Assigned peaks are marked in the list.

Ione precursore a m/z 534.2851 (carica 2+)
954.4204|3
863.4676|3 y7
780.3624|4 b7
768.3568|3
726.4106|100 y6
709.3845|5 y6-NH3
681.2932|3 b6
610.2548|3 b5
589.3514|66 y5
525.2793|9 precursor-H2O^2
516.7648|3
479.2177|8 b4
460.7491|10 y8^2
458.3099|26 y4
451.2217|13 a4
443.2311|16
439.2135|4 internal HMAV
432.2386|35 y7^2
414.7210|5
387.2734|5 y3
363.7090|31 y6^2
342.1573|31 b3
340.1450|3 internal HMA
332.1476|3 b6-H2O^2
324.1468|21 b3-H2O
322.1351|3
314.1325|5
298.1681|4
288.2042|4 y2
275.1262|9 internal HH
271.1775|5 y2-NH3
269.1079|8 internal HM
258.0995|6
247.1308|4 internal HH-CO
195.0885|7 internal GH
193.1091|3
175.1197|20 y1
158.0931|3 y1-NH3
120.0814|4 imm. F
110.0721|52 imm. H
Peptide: FGHHMAVLR, confident
Modified residues: none | Elemental formula: C48H74N16O10S | Calculated mass: 1066.5495 Da | Precursor error: +5.8 ppm | Matched intensity: 91% | Organism: Homo sapiens

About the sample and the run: Organism of origin: Homo sapiens. Digestion: trypsin. Fragmented by HCD.